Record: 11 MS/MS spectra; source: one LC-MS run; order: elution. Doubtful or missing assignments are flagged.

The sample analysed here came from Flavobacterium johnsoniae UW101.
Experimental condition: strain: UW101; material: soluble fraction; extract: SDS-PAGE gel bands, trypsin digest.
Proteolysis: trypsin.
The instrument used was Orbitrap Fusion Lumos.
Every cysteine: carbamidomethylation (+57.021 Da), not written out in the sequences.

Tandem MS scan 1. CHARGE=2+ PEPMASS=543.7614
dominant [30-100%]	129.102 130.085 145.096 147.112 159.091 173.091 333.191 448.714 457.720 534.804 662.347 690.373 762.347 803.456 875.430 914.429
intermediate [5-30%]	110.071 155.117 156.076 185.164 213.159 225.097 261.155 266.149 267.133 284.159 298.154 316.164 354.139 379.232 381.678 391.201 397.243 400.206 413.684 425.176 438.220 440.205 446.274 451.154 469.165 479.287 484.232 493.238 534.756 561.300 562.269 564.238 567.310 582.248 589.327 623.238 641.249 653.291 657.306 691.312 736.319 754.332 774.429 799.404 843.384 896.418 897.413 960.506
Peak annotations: y1 = 147.11, y2 = 333.19, y3 = 446.27, y4 = 561.30, y5 = 662.35, y6 = 799.40, y6 2+ = 400.21, y7 = 914.43, y7 2+ = 457.72, y8 2+ = 493.24, b2 = 173.09, b4 = 425.18, b6 = 641.25, b7 = 754.33, y1-H2O = 129.10, y1-NH3 = 130.09, y2-NH3 = 316.16, y6-H2O 2+ = 391.20, y7-H2O = 896.42, y7-NH3 = 897.41, y7-H2O 2+ = 448.71, y8-H2O 2+ = 484.23, b6-H2O = 623.24, b7-H2O = 736.32, a2 = 145.10, p-H2O 2+ = 534.76, N(+0.98)HT internal = 354.14, N(+0.98)HTD internal = 469.17, H immonium = 110.07, W immonium = 159.09
Proposed peptide: TAN(+0.98)HTDIWK, 99%
Formula: C48H71N13O16
Calculated mass: 1085.5142 Da
Backbone bonds with an ion: 8 of 8

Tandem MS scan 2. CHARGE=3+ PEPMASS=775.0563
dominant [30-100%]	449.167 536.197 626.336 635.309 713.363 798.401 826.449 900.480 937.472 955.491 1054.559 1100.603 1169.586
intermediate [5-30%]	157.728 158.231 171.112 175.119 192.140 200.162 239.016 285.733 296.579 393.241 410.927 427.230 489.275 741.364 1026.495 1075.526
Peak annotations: y1 = 175.12, y4 = 489.28, y5 = 626.34, y6 = 713.36, y7 = 826.45, y8 = 955.49, y9 = 1054.56, y10 = 1169.59, b2 = 171.11, b8 = 798.40, b10 = 1026.50, b12 2+ = 635.31, y8-H2O = 937.47
Proposed peptide: LGAGLRN(+0.98)DNNKDVELSHTVNR, 80%; alternatively LGAGLRNDNN(+0.98)KDVELSHTVNR, 5%

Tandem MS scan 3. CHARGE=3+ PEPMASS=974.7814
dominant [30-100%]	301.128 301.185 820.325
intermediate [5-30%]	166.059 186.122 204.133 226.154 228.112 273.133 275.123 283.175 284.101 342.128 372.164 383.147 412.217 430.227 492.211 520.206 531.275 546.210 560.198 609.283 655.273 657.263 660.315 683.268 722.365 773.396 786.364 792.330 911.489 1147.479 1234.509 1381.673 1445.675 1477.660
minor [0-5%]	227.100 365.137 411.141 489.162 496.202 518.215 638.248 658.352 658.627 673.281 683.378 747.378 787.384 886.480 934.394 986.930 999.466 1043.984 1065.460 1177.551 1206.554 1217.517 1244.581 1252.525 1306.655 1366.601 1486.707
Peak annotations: nothing assigned
Proposed peptide: no peptide assigned

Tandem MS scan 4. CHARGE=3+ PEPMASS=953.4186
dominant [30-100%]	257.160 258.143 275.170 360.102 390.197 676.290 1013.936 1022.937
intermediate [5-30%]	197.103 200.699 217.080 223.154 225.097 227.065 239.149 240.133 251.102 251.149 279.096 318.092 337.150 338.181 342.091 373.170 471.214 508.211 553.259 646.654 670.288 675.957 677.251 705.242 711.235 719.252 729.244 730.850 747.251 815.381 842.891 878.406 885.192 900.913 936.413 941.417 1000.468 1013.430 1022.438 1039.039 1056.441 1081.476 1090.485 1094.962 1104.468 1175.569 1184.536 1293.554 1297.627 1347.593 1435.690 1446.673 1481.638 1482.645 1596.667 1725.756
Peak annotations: y2 = 275.17, y3 = 390.20, y4 = 553.26, y6 = 815.38, y14 2+ = 878.41, b3 = 360.10, b6 = 747.25, b17 2+ = 1022.44, y2-H2O = 257.16, y2-NH3 = 258.14, y3-NH3 = 373.17, y12-H2O 2+ = 730.85, b2-H2O = 227.07, b3-H2O = 342.09, b6-H2O = 729.24, b17-H2O 2+ = 1013.43, b18-H2O 2+ = 1094.96, a2 = 217.08, SHI internal = 338.18, PSHAD internal = 508.21, b17-H2O 2+ isotope = 1013.94, b17 2+ isotope = 1022.94
Proposed peptide: (+42.01)-SDDYSHIKDNYRPSHADYVYDQK, 40%

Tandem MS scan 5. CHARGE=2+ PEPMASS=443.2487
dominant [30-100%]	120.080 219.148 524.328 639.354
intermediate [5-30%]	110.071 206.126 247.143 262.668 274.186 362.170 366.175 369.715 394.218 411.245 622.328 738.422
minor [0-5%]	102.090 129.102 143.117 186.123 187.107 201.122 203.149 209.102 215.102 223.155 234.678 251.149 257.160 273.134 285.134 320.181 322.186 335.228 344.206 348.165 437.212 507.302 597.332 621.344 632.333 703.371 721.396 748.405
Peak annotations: y1 = 203.15, y2 = 274.19, y3 = 411.25, y4 = 524.33, y4 2+ = 262.67, y5 = 639.35, y5 2+ = 320.18, y6 = 738.42, y6 2+ = 369.72, b2 = 247.14, b3 = 362.17, y1-NH3 = 186.12, y2-NH3 = 257.16, y3-NH3 = 394.22, y4-NH3 = 507.30, y5-H2O = 621.34, y5-NH3 = 622.33, y6-NH3 = 721.40, a2 = 219.15, VD-CO internal = 187.11, HA internal = 209.10, VD internal = 215.10, LH-CO internal = 223.16, LH internal = 251.15, LHA internal = 322.19, DLH internal = 366.18, DLHA internal = 437.21, H immonium = 110.07, F immonium = 120.08
Proposed peptide: FVDLHAR(+28.03), 90%
Formula: C41H64N12O10
Calculated mass: 884.4868 Da
Backbone bonds with an ion: 6 of 6

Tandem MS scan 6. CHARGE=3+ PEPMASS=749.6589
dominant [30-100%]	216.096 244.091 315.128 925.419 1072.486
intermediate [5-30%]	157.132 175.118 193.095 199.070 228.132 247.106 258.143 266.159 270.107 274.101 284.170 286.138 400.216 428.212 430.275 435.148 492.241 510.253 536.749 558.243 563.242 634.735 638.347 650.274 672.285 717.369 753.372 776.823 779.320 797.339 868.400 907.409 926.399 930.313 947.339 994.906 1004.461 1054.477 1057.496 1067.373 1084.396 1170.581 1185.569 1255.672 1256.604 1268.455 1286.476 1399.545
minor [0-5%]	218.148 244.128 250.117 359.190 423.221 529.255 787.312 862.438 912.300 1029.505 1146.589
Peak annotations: y2 = 284.17, y4 = 558.24, y5 = 672.29, y6 = 787.31, y7 = 947.34, y8 = 1084.40, y9 = 1286.48, y10 = 1399.55, y2-H2O = 266.16, y7-NH3 = 930.31, y8-NH3 = 1067.37, y9-H2O = 1268.46, y9-H2O 2+ = 634.74, y12-NH3 2+ = 776.82, y16-NH3 2+ = 994.91
Proposed peptide: AGLGYTDGLLW(+15.99)HCDNCNHK, 40%

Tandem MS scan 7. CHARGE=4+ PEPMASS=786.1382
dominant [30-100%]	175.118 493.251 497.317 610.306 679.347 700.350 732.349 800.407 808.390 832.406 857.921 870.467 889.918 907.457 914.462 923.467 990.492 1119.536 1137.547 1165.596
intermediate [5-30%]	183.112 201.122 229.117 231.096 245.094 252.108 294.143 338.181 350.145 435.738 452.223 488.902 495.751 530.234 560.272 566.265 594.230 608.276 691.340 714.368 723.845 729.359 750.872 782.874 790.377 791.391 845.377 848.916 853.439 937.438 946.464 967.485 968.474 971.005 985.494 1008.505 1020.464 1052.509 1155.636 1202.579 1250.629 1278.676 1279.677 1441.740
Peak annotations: y1 = 175.12, y4 = 497.32, y7 = 870.47, y7 2+ = 435.74, y8 = 985.49, y8 2+ = 493.25, y10 2+ = 610.31, y12 2+ = 732.35, y13 2+ = 782.87, y14 2+ = 832.41, y15 2+ = 889.92, y16 2+ = 946.46, b2 = 201.12, b3 = 338.18, b4 = 452.22, b6 = 566.27, b7 = 679.35, b8 = 808.39, b9 = 907.46, b10 = 1008.51, b11 = 1137.55, b12 = 1250.63, y7-NH3 = 853.44, y8-NH3 = 968.47, y10-NH3 = 1202.58, y12-CH4SO 2+ = 700.35, y13-CH4SO 2+ = 750.87, y14-CH4SO 2+ = 800.41, y15-CH4SO 2+ = 857.92, y16-CH4SO 2+ = 914.46, b2-H2O = 183.11, b8-H2O = 790.38, b10-H2O = 990.49, b10-H2O 2+ = 495.75, b11-H2O = 1119.54, b11-H2O 2+ = 560.27, EV internal = 229.12, TE internal = 231.10, PM(+15.99) internal = 245.09, HN internal = 252.11, PHN(+0.98) internal = 350.15, PM(+15.99)PHN(+0.98) internal = 594.23
Proposed peptide: SIHNGGIEVTEIIDVTPM(+15.99)PHN(+0.98)GCRPPKR, 90%; alternatively SIHNGGIEVTEIIDVTPM(+15.99)PHNGCR(+0.98)PPKR, 5%
Formula: C133H217N41O43S2
Calculated mass: 3140.5495 Da
Backbone bonds with an ion: 19 of 27

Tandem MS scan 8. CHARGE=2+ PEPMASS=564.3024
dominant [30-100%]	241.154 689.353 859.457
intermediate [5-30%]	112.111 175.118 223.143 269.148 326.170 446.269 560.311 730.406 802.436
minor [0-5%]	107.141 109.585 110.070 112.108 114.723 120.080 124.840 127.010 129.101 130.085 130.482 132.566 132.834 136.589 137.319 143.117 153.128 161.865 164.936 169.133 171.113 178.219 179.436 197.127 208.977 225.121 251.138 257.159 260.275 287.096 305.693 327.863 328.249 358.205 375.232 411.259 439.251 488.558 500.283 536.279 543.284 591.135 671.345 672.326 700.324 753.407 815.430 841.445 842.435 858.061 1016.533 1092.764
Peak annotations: y1 = 175.12, y3 = 375.23, y4 = 446.27, y5 = 560.31, y6 = 689.35, y7 = 802.44, y8 = 859.46, b2 = 269.15, b3 = 326.17, b4 = 439.25, y2-NH3 = 257.16, y3-NH3 = 358.21, y5-NH3 = 543.28, y6-H2O = 671.35, y6-NH3 = 672.33, y8-H2O = 841.45, y8-NH3 = 842.44, b2-H2O = 251.14, a2 = 241.15, a4 = 411.26, LG-CO internal = 143.12, LG internal = 171.11
Proposed peptide: (+26.02)-ELGIENATVR, 90%
Calculated mass: 1126.5982 Da
Backbone bonds with an ion: 7 of 9

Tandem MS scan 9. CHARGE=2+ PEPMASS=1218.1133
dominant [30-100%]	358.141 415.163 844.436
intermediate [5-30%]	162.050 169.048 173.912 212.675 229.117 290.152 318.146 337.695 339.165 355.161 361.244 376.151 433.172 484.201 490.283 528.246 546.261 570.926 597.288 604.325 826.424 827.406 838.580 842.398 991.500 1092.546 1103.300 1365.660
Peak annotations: y3 = 361.24, y4 = 490.28, y5 = 604.33, y7 = 844.44, y8 = 991.50, y9 = 1092.55, b2 = 229.12, b3 = 376.15, b4 = 433.17, b5 = 546.26, y7-H2O = 826.42, b3-H2O = 358.14, b4-H2O = 415.16, b5-H2O = 528.25, M(+15.99)GI internal = 318.15, PE(+14.02)N internal = 355.16, PE(+14.02)NE internal = 484.20, PE(+14.02)NEL internal = 597.29
Proposed peptide: EVM(+15.99)GILADLLANSTFPE(+14.02)NELTK, 40%

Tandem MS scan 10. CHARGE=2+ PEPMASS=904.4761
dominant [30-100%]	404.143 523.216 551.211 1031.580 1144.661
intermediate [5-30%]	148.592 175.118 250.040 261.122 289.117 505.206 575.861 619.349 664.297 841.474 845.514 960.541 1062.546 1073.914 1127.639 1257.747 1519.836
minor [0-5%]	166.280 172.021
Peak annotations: y1 = 175.12, y5 = 619.35, y7 = 845.51, y8 = 960.54, y9 = 1031.58, y10 = 1144.66, y11 = 1257.75, y13 = 1519.84, b2 = 289.12, b3 = 404.14, b4 = 551.21, b5 = 664.30, y10-NH3 = 1127.64, a2 = 261.12, a4 = 523.22
Proposed peptide: (+26.02)-FDDFLLADILNTTKR, 90%
Calculated mass: 1806.9516 Da
Backbone bonds with an ion: 9 of 14

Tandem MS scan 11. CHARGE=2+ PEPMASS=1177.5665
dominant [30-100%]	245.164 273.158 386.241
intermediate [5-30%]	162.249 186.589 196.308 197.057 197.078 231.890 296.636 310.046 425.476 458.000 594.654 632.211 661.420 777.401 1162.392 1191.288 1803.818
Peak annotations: b2 = 273.16, b3 = 386.24, b6 = 777.40, a2 = 245.16
Proposed peptide: (+26.02)-VFLYPMLDEDGVLM(+15.99)NSNNLK, 35%